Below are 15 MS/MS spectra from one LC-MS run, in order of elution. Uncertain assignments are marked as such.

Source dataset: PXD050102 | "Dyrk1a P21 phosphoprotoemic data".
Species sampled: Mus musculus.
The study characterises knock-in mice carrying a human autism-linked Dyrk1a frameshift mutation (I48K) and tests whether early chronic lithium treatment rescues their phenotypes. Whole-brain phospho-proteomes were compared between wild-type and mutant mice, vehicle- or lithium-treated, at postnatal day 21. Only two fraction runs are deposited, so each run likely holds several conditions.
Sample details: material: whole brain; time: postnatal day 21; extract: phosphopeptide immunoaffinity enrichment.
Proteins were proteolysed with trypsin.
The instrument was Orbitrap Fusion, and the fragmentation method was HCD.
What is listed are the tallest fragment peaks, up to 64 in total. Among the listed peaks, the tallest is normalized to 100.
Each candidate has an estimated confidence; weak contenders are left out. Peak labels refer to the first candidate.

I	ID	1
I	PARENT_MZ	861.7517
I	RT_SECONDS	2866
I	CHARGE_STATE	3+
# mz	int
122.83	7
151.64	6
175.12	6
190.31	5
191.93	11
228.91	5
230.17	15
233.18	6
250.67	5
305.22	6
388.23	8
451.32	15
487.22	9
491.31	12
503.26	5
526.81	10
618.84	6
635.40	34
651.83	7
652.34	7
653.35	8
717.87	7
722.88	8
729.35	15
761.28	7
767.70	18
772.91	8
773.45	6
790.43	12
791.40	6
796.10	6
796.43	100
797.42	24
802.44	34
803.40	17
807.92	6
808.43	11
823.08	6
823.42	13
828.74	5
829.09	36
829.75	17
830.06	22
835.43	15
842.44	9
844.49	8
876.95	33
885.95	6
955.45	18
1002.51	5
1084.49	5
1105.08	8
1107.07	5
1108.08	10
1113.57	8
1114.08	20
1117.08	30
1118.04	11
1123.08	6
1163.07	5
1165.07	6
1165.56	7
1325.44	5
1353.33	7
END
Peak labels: y1 +K(tmtpro) at 451.32, y3 +PS at 635.40, b10++ at 651.83, b12++ +AA at 722.88, b14++ +VA at 807.92, b7-NH3 at 1002.51, b15-H3PO4++ at 842.44, p-H3PO4+++ at 829.09, tag ion at 305.22, b10++ isotope at 652.34, b14++ isotope at 808.43
Call: (tmtpro)-GEATAERPGEAAVAS(ph)S(ph)PSK(tmtpro) (confidence 0.85)
Monoisotopic mass: 2582.2276 Da | Matched intensity: 18% | Cleavages seen: 5 of 18

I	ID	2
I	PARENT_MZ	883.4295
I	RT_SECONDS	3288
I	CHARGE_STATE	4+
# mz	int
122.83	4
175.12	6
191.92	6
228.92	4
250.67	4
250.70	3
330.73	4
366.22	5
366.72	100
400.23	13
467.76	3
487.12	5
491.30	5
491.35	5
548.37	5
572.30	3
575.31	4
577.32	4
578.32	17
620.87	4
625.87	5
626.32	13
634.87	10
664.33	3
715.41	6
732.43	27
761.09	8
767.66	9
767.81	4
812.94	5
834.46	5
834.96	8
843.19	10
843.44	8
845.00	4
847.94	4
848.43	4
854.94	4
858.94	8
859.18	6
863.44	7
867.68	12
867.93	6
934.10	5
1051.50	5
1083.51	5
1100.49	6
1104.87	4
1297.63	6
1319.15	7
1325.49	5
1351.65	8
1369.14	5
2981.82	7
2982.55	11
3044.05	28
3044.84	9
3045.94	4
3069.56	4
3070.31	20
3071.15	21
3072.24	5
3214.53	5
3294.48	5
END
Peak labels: y1 +R at 175.12, y3 +PQ at 400.23, y5 +PE at 626.32, b4 at 732.43, b4++ at 366.72, b8++ at 578.32, b9++ +L at 634.87, b4-NH3 at 715.41, b9-H2O++ at 625.87, p-H3PO4++++ at 858.94, p-H3PO4++++ isotope at 859.18
Call: (tmtpro)-RVGDPPQTLPEEPM(ox)EVQGAERTS(ph)PEPQR (confidence 0.80); or (tmtpro)-RVGDPPQTLPEEPM(ox)EVQGAERT(ph)SPEPQR (confidence 0.05)

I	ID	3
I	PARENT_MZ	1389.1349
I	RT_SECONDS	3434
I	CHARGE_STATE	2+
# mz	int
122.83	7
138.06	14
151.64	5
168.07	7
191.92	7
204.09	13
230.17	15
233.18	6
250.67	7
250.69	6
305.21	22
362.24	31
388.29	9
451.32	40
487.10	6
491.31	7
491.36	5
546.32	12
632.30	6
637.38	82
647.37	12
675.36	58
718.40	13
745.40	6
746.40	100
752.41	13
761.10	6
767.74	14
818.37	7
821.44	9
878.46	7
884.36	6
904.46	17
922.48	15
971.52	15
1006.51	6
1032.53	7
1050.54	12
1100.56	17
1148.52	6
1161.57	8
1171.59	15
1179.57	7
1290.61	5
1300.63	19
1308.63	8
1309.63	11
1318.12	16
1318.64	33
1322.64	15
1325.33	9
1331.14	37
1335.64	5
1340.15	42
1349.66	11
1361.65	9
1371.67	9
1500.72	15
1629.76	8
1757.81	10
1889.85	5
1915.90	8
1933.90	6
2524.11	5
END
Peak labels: y1 +K(tmtpro) at 451.32, y3 +GE at 637.38, y4 +D at 752.41, y8 at 1148.52, b1 +(tmtpro)-G at 362.24, b3 +PS at 546.32, b4 +E at 675.36, b5 +A at 746.40, b7 +PQ at 971.52, b8 +E at 1100.56, b9 +A at 1171.59, b10 +E at 1300.63, b11 +A at 1371.67, b12 +E at 1500.72, b13 +E at 1629.76, b15 +GA at 1757.81, y5-H3PO4 at 821.44, y6-H3PO4 at 922.48, y8-H3PO4 at 1050.54, y10-H3PO4 at 1308.63, y16-H3PO4 at 1933.90, a4 at 647.37, a5 at 718.40, p-H3PO4++ at 1340.15, tag ion at 305.21, y10-H3PO4 isotope at 1309.63
Call: (tmtpro)-GPSEAPQEAEAEEGATS(ph)DGEK(tmtpro) (confidence 0.95)
Monoisotopic mass: 2776.2573 Da | Matched intensity: 62% | Cleavages seen: 15 of 20

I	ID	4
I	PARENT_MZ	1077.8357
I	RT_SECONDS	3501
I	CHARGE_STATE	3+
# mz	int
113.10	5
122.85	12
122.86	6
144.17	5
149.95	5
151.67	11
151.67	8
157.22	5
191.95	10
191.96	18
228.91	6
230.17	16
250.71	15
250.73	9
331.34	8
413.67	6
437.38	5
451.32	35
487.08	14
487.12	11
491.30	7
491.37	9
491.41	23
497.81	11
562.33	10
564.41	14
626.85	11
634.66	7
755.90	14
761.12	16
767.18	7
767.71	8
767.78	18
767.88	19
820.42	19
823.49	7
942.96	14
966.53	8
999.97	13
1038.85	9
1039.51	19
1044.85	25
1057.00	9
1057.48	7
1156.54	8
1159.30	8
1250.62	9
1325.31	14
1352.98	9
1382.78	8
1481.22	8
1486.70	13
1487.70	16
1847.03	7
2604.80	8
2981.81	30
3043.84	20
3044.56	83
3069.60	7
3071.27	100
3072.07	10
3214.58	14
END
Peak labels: y1 +K(tmtpro) at 451.32, y2 +I at 564.41, b4++ at 497.81, b5++ +E at 562.33, b6++ +E at 626.85, b8++ +EE at 755.90, b9++ +E at 820.42, b12++ +EDD at 999.97, b13++ +D at 1057.48
Call: (tmtpro)-K(tmtpro)GAEEEEEEEDDDS(ph)EEEIK(tmtpro) (confidence 0.99)
Monoisotopic mass: 3230.4697 Da | Matched intensity: 15% | Cleavages seen: 9 of 18

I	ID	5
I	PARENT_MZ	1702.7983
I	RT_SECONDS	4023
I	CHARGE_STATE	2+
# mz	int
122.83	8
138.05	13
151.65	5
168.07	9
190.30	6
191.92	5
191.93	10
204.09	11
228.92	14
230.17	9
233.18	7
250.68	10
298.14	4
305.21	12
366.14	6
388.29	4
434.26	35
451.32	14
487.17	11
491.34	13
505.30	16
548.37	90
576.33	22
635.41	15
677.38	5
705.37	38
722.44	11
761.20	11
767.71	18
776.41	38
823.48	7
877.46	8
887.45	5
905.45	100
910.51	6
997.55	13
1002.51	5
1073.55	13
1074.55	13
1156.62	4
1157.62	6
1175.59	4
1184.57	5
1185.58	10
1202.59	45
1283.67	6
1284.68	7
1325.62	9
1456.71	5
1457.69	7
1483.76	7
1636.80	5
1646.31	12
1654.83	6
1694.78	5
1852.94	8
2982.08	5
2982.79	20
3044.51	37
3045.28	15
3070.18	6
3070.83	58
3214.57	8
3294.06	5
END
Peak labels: y1 +K(tmtpro) at 451.32, y2 +P at 548.37, y3 +S at 635.41, y4 +S at 722.44, y6 +ST at 910.51, y7 +S at 997.55, y11 at 1283.67, y13 +AE at 1483.76, b1 +(tmtpro)-E at 434.26, b2 +A at 505.30, b3 +A at 576.33, b4 +E at 705.37, b5 +A at 776.41, b6 +E at 905.45, b7 +P at 1002.51, b8 +A at 1073.55, b9 +E at 1202.59, b6-H2O at 887.45, b9-H2O at 1184.57, a4 at 677.38, a6 at 877.46, internal-AEP at 298.14, tag ion at 305.21, b8 isotope at 1074.55, y11 isotope at 1284.68
Call: (tmtpro)-EAAEAEPAEPSS(ph)PAAEAEGASASSTSSPK(tmtpro) (confidence 0.65); or (tmtpro)-EAAEAEPAEPS(ph)SPAAEAEGASASSTSSPK(tmtpro) (confidence 0.35)

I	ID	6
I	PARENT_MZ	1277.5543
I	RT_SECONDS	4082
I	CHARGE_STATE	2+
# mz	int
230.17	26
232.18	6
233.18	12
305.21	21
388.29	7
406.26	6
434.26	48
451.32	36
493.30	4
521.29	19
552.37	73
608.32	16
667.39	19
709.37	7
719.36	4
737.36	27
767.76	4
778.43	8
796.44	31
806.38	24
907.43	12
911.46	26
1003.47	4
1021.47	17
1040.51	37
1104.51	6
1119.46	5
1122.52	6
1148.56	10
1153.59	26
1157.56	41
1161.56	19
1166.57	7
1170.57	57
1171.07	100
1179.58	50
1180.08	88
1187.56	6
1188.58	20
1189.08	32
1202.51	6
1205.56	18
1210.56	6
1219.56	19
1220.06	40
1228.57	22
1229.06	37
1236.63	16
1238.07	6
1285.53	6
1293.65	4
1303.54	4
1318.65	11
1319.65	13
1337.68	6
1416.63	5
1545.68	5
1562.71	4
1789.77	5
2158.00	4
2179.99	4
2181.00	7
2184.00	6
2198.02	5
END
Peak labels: y1 +K(tmtpro) at 451.32, y2 +T at 552.37, y3 +D at 667.39, y4 +E at 796.44, y5 +D at 911.46, y6 +E at 1040.51, y7 +I at 1153.59, b1 +(tmtpro)-E at 434.26, b2 +S at 521.29, b3 +S at 608.32, b4 +E at 737.36, b7 +S(ph)TN at 1119.46, y4-H2O at 778.43, y8-H3PO4 at 1236.63, y9-H3PO4 at 1337.68, b4-H2O at 719.36, b5-H3PO4 at 806.38, b6-H3PO4 at 907.43, b7-H3PO4 at 1021.47, b8-H3PO4 at 1122.52, b9-H3PO4 at 1303.54, b10-H3PO4 at 1416.63, a1 at 406.26, a2 at 493.30, a4 at 709.37, p-H3PO4++ at 1228.57, tag ion at 305.21, p-H3PO4++ isotope at 1229.06
Call: (tmtpro)-ESSES(ph)TNTT(ph)IEDEDTK(tmtpro) (confidence 0.85); or (tmtpro)-ESSEST(ph)NTT(ph)IEDEDTK(tmtpro) (confidence 0.15)
Monoisotopic mass: 2553.0905 Da | Matched intensity: 46% | Cleavages seen: 12 of 15

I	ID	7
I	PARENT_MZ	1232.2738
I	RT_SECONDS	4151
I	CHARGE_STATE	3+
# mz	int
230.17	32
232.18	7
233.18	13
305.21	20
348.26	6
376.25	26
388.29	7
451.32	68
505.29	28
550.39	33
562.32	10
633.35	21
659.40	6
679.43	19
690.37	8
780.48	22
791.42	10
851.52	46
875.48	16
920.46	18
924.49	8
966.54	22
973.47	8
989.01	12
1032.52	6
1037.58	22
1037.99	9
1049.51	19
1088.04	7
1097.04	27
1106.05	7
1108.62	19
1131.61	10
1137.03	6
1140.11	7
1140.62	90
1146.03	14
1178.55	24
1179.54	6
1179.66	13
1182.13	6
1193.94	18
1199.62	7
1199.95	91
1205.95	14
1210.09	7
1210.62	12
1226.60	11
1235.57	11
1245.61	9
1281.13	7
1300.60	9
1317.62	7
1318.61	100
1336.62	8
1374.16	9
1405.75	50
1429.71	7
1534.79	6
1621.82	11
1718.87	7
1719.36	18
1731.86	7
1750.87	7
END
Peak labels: y1 +K(tmtpro) at 451.32, y2 +V at 550.39, y3 +E at 679.43, y4 +T at 780.48, y5 +A at 851.52, y6 +D at 966.54, y7 +A at 1037.58, y8 +A at 1108.62, y9 +A at 1179.66, y16++ at 1140.11, b1 +(tmtpro)-A at 376.25, b2 +E at 505.29, b3 +G at 562.32, b4 +A at 633.35, b5 +G at 690.37, b6 +T at 791.42, b7 +E at 920.46, b8 +E at 1049.51, b9 +E at 1178.55, b10 +G at 1235.57, b13++ +T(ph)PK(tmtpro) at 973.47, b14++ +E at 1037.99, b16++ +SE at 1146.03, y14-H2O at 1731.86, y16-NH3++ at 1131.61, b11-H3PO4 at 1318.61, b13-H3PO4++ at 924.49, b14-H3PO4++ at 989.01, b15-H3PO4++ at 1032.52, b16-H3PO4++ at 1097.04, b16-H2O++ at 1137.03, a1 at 348.26, p-H3PO4+++ at 1199.62, p-NH3+++ at 1226.60, internal-PK(tmtpro)E at 659.40, internal-PK(tmtpro)ESE at 875.48, tag ion at 305.21
Call: (tmtpro)-AEGAGTEEEGT(ph)PK(tmtpro)ESEPQAAADATEVK(tmtpro) (confidence 0.99)
Monoisotopic mass: 3693.8080 Da | Matched intensity: 61% | Cleavages seen: 23 of 26

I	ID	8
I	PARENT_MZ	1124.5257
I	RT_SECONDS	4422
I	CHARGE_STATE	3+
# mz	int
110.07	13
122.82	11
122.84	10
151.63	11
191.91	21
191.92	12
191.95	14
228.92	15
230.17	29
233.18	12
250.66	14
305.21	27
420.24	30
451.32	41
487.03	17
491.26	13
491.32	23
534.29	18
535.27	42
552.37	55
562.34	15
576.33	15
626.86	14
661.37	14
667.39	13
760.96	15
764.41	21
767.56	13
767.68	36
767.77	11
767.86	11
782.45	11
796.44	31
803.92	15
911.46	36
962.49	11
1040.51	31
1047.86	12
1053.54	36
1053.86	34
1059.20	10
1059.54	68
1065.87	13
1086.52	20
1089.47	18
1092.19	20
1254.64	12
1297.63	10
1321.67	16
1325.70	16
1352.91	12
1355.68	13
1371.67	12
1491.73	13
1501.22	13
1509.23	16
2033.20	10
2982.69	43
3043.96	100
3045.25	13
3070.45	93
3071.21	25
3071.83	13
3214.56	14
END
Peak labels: y1 +K(tmtpro) at 451.32, y2 +T at 552.37, y3 +D at 667.39, y4 +E at 796.44, y5 +D at 911.46, y6 +E at 1040.51, y8 +TI at 1254.64, y9 +T at 1355.68, b2 +(tmtpro)-ND at 534.29, tag ion at 305.21
Call: (tmtpro)-NDGVK(tmtpro)ES(ph)S(ph)ESTNTTIEDEDTK(tmtpro) (confidence 0.20); or (tmtpro)-NDGVK(tmtpro)ES(ph)SES(ph)TNTTIEDEDTK(tmtpro) (confidence 0.20); or (tmtpro)-NDGVK(tmtpro)ESS(ph)ES(ph)TNTTIEDEDTK(tmtpro) (confidence 0.20); or (tmtpro)-NDGVK(tmtpro)ESS(ph)EST(ph)NTTIEDEDTK(tmtpro) (confidence 0.05)

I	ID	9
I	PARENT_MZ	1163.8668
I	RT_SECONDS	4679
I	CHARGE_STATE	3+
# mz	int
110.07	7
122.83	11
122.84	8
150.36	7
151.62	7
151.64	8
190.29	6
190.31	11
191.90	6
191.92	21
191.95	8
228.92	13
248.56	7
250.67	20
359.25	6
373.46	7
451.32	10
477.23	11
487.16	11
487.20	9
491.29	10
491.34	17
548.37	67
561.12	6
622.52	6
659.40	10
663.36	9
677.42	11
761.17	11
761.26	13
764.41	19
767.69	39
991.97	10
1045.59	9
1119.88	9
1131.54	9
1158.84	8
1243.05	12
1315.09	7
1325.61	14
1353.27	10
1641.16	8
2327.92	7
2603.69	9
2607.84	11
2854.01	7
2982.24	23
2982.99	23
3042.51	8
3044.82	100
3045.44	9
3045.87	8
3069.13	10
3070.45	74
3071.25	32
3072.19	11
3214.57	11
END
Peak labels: y1 +K(tmtpro) at 451.32, y2 +P at 548.37, y3 +E at 677.42, b3 +(tmtpro)-ETQ at 663.36, b4 +T at 764.41, b7 +PLA at 1045.59, y3-H2O at 659.40, b15-H3PO4++ at 991.97, b19-H3PO4++ at 1243.05, H immonium at 110.07
Call: (tmtpro)-ETQTPLAT(ph)HQSEEDEEDEEMVEPK(tmtpro) (confidence 0.60); or (tmtpro)-ETQTPLATHQS(ph)EEDEEDEEMVEPK(tmtpro) (confidence 0.30)

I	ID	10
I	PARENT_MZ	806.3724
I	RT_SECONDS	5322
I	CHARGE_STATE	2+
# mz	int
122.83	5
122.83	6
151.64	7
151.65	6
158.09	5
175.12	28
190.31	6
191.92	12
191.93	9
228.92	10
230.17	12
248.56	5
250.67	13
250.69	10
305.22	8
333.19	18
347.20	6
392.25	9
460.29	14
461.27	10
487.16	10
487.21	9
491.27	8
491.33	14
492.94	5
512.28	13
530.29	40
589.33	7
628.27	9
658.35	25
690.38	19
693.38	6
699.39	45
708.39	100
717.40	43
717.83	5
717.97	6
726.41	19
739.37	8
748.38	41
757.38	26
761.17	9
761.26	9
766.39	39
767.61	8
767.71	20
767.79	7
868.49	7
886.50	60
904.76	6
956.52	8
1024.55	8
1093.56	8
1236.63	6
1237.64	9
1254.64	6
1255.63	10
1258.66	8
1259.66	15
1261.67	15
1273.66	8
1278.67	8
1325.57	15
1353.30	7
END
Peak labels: y1 +R at 175.12, y3 +TA at 347.20, y4 +L at 460.29, y5 +E at 589.33, y6 +T at 690.38, y8 +PV at 886.50, b1 +(tmtpro)-S at 392.25, y1-NH3 at 158.09, y8-H2O at 868.49, b2-H3PO4 at 461.27, b3-H3PO4 at 628.27, p-H3PO4++ at 757.38, tag ion at 305.22
Call: (tmtpro)-SS(ph)S(ph)PVTELTAR (confidence 0.95)
Monoisotopic mass: 1610.7279 Da | Matched intensity: 22% | Cleavages seen: 7 of 10

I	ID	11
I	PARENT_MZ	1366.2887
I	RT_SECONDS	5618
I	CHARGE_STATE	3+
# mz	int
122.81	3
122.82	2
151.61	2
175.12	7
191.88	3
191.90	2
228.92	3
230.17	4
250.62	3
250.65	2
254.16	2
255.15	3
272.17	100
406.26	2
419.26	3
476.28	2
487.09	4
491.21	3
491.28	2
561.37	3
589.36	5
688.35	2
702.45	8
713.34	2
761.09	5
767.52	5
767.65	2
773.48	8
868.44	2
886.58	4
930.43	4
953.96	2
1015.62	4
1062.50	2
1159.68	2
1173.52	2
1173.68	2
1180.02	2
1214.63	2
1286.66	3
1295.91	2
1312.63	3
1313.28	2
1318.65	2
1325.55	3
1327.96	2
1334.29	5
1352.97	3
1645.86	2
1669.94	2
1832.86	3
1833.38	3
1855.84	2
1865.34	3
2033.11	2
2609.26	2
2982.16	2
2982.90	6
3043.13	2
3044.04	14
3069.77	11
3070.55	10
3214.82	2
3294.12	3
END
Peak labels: y1 +R at 175.12, y2 +P at 272.17, y8 at 930.43, y10 +QD at 1173.52, y14++ at 953.96, b1 +(tmtpro)-N at 419.26, b2 +G at 476.28, b3 +I at 589.36, b4 +L at 702.45, b5 +A at 773.48, b6 +I at 886.58, b7 +E at 1015.62, b9 +GT at 1173.68, b29++ at 1855.84, y2-H2O at 254.16, y2-NH3 at 255.15, y13-NH3 at 1832.86, a3 at 561.37
Call: (tmtpro)-NGILAIEGTGS(ph)DVDDDM(ox)SGDEK(tmtpro)QDNESNVDPR (confidence 0.55); or (tmtpro)-NGILAIEGTGSDVDDDM(ox)S(ph)GDEK(tmtpro)QDNESNVDPR (confidence 0.30)

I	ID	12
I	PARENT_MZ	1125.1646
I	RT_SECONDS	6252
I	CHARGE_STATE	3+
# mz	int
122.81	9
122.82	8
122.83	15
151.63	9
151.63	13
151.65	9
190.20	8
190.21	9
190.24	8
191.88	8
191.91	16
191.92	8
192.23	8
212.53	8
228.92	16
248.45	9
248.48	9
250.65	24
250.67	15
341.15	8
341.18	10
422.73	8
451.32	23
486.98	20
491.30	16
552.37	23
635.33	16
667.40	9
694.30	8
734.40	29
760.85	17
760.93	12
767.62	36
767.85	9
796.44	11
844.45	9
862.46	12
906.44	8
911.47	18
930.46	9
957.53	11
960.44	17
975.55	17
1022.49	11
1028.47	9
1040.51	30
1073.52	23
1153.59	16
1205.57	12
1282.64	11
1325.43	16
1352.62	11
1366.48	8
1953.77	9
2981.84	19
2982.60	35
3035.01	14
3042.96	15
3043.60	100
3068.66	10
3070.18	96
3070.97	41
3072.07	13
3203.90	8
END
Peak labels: y1 +K(tmtpro) at 451.32, y2 +T at 552.37, y3 +D at 667.40, y4 +E at 796.44, y5 +D at 911.47, y6 +E at 1040.51, y7 +I at 1153.59, b6 at 960.44, b7 +L at 1073.52, y6-H2O at 1022.49, b4-H3PO4 at 635.33, b5-H3PO4 at 734.40, b6-H3PO4 at 862.46, b7-H3PO4 at 975.55
Call: (tmtpro)-SSSS(ph)VQLMES(ph)SESTNTTIEDEDTK(tmtpro) (confidence 0.10); or (tmtpro)-SSSS(ph)VQLMESS(ph)ESTNTTIEDEDTK(tmtpro) (confidence 0.10); or (tmtpro)-SSSS(ph)VQLMESSES(ph)TNTTIEDEDTK(tmtpro) (confidence 0.10); or (tmtpro)-SSS(ph)SVQLMES(ph)SESTNTTIEDEDTK(tmtpro) (confidence 0.05)

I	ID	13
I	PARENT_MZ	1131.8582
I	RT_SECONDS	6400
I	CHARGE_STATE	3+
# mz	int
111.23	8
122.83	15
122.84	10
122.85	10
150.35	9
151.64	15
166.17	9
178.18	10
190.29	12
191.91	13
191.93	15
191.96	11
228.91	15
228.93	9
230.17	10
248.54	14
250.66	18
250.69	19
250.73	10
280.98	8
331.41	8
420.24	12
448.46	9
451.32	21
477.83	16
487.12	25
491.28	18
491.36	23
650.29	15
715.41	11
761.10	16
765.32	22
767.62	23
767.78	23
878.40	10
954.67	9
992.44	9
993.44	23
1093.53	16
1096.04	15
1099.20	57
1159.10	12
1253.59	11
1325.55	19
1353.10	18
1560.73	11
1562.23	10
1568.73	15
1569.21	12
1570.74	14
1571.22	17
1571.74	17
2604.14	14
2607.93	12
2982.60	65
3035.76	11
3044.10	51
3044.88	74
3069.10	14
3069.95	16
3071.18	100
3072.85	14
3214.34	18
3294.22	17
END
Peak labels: y1 +K(tmtpro) at 451.32, y3 +AK(tmtpro) at 954.67, y3++ at 477.83, b1 +(tmtpro)-D at 420.24, b3 +DD at 650.29, b4 +D at 765.32, b5 +I at 878.40, b6 +D at 993.44, b8 +LF at 1253.59, p-H3PO4+++ at 1099.20
Call: (tmtpro)-DDDDIDLFGS(ph)DDEEESEEAK(tmtpro)K(tmtpro) (confidence 0.45); or (tmtpro)-DDDDIDLFGSDDEEES(ph)EEAK(tmtpro)K(tmtpro) (confidence 0.40)

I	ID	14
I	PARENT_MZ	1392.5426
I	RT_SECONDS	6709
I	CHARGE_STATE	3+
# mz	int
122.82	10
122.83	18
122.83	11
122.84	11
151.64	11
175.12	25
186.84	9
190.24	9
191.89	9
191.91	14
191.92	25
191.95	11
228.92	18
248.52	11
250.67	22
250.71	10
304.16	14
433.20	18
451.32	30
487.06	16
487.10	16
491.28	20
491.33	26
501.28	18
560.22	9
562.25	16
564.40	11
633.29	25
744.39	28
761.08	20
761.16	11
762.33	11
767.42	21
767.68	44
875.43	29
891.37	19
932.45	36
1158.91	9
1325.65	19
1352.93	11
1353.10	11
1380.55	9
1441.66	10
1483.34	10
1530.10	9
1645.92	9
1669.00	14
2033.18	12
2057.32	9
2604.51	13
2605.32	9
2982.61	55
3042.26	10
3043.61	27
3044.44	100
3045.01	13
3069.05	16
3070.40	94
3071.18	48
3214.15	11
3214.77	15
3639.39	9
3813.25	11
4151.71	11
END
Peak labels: y1 +R at 175.12, y2 +E at 304.16, y3 +E at 433.20, y4 +E at 562.25, y5 +A at 633.29, y6 +E at 762.33, y7 +E at 891.37, b3 +(tmtpro)-YFE at 744.39, b4 +M at 875.43, b5 +G at 932.45, b10 at 1441.66
Call: (tmtpro)-YFEMGPPDAEEEEGS(ph)GQGEEDEEDEDEEAEEER (confidence 0.90)
Monoisotopic mass: 4174.5603 Da | Matched intensity: 19% | Cleavages seen: 11 of 32

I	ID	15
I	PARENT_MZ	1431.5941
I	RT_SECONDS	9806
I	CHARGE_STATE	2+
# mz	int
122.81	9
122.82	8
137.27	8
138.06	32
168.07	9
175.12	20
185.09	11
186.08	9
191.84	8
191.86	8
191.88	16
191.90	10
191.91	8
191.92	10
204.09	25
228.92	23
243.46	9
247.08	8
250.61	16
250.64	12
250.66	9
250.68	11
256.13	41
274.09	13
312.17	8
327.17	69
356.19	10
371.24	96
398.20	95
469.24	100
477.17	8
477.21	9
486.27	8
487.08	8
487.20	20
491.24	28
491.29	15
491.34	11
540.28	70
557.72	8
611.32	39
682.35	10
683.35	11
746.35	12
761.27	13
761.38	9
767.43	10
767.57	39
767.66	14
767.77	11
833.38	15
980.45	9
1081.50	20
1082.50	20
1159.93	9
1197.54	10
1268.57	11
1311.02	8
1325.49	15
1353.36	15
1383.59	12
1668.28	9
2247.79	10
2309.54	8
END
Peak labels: y1 +R at 175.12, y3 +PV at 371.24, y4 +D at 486.27, y6 +ME at 746.35, y7 +S at 833.38, y8 +F at 980.45, y9 +T at 1081.50, b2 +(ac)-AA at 185.09, b3 +A at 256.13, b4 +A at 327.17, b5 +A at 398.20, b6 +A at 469.24, b7 +A at 540.28, b8 +A at 611.32, b9 +A at 682.35, y9 isotope at 1082.50
Call: (ac)-AAAAAAAAAAGDSDS(ph)WDADTFSMEDPVR (confidence 0.55); or (ac)-AAAAAAAAAAGDS(ph)DSWDADTFSMEDPVR (confidence 0.40)